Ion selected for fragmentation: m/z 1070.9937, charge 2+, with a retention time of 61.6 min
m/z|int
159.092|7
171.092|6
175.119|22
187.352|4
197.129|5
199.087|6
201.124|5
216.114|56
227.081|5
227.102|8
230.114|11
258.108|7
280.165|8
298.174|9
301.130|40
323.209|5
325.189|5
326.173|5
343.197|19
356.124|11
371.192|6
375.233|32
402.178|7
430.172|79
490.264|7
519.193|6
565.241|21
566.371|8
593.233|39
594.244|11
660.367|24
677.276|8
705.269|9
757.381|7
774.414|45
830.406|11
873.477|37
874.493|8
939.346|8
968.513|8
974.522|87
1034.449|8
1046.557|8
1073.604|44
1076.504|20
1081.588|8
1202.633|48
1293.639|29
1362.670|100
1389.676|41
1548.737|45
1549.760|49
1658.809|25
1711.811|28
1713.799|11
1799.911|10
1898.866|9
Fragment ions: 175.12 (y1 +R), 375.23 (y3 +TV), 490.26 (y4 +D), 660.37 (y6 +GL), 774.41 (y7 +N), 873.48 (y8 +V), 974.52 (y9 +T), 1073.60 (y10 +V), 1202.63 (y11 +E), 1362.67 (y12 +C[Carbamidomethyl]), 1548.74 (y13 +W), 1711.81 (y14 +Y), 301.13 (b2 +[Carbamidomethyl]-WG), 430.17 (b3 +E), 593.23 (b4 +Y), 939.35 (b6 +WC[Carbamidomethyl]), 757.38 (y7-NH3), 216.11 (a1), 402.18 (a3), 565.24 (a4), 201.12 (internal VT), 159.09 (imm. W)
Assignment: [Carbamidomethyl]-WGEYWC[Carbamidomethyl]EVTVNGLDTVR
Confidence: leaning, 75%
Measured neutral mass: 2139.973 Da

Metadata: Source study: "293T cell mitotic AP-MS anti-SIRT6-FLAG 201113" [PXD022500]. This one is from Homo sapiens. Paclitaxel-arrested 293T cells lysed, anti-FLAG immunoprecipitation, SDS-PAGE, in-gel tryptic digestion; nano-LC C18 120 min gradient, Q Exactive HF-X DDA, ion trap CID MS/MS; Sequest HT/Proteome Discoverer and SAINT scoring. Proteins were cut into peptides with trypsin. Spectra were acquired by HCD fragmentation.